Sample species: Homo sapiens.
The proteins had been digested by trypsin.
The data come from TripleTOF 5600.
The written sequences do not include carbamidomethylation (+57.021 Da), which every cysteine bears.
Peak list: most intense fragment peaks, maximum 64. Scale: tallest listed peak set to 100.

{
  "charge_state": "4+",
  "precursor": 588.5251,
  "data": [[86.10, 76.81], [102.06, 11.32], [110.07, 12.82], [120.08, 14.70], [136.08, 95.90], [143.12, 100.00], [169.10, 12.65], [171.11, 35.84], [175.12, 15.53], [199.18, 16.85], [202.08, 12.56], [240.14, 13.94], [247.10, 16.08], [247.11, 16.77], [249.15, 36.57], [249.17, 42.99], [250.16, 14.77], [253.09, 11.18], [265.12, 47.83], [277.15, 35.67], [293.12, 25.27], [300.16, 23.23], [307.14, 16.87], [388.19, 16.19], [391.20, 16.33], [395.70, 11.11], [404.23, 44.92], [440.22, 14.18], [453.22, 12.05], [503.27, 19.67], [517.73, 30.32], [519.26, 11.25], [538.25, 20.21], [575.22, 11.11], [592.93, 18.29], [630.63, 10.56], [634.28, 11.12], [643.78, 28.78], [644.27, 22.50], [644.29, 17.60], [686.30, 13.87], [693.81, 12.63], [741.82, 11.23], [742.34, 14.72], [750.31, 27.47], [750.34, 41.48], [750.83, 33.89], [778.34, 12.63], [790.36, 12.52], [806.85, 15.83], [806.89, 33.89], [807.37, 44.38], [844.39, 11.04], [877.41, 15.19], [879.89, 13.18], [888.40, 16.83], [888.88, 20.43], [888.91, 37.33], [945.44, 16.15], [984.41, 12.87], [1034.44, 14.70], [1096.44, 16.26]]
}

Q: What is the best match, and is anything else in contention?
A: GLEYLYLNVHDEDRDDQTR
Confidence in the match: almost certain, 99%
Close rivals: n/a

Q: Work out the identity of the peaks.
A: 86.10 -> immonium L/I | 110.07 -> immonium H | 136.08 -> immonium Y | 143.12 -> a2 | 171.11 -> b2 | 175.12 -> y1 | 253.09 -> int HD | 265.12 -> int EY-CO | 277.15 -> int YL | 293.12 -> int EY | 300.16 -> b3 | 391.20 -> int YLN | 395.70 -> y6(2+) | 404.23 -> y3 | 440.22 -> int YLY | 517.73 -> y8(2+) | 519.26 -> y4 | 538.25 -> y13(3+) | 634.28 -> y5 | 643.78 -> y10(2+) | 741.82 -> y12-NH3(2+) | 750.34 -> y12(2+) | 879.89 -> y14-NH3(2+) | 888.40 -> y14(2+) | 1034.44 -> y8

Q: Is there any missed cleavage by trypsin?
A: Missed sites: 1, after R14.